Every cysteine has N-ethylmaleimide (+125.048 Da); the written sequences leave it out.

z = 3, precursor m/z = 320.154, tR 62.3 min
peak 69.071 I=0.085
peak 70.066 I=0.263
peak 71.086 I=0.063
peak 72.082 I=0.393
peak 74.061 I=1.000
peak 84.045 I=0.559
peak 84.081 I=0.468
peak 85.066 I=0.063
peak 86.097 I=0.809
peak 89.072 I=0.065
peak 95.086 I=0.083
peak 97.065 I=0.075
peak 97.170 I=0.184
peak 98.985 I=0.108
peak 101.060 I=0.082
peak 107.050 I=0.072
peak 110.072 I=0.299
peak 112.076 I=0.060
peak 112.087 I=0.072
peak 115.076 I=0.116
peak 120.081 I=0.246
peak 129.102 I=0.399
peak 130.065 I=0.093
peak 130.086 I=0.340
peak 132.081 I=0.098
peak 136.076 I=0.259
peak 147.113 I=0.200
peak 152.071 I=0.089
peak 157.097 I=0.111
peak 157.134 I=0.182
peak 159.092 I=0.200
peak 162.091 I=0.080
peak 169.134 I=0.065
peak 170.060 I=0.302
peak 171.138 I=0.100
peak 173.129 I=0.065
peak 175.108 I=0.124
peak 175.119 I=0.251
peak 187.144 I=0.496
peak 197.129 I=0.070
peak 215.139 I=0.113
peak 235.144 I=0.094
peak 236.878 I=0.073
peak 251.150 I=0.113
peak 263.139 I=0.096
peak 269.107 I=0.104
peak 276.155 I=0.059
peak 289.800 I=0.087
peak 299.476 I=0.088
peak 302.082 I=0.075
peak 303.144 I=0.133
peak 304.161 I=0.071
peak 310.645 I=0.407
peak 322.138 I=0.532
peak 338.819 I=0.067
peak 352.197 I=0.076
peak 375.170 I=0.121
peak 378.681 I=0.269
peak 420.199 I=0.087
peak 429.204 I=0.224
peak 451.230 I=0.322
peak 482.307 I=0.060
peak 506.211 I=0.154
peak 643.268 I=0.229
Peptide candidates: {"TTLHMCK": "firm, 99%"}
Modified residues: only the fixed ones; Elemental formula: C40H67N11O12S2; Theoretical neutral mass: 957.4412 Da; Intensity explained: 43%; Bonds covered: 6 of 6; From protein: Nuclear pore complex protein Nup154 (Nup154, Q9V463); Location: 881-887; Protein's organism: Drosophila melanogaster; Neutral mass: 957.440 Da; Order taken from the database: none
Fragment assignments:
147.113: y1+
74.061: y1++
375.170: y2+
506.211: y3+
643.268: y4+
322.138: y4++
378.681: y5++
429.204: y6++
129.102: y1-H2O+
130.086: y1-NH3+
420.199: y6-H2O++
175.108: a2+
352.197: internal TLH
84.081: imm K-NH3
86.097: imm L/I
110.072: imm H

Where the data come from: The sample is from Drosophila melanogaster. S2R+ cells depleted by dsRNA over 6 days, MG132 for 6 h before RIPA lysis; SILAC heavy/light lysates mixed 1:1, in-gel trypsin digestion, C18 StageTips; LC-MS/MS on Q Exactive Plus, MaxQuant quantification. Sample conditions: strain: S2R+; material: cells; genotype: control knockdown (lacZ dsRNA). Peptides were produced with trypsin as the protease. The spectra come from Q Exactive Plus, and fragmentation was by HCD.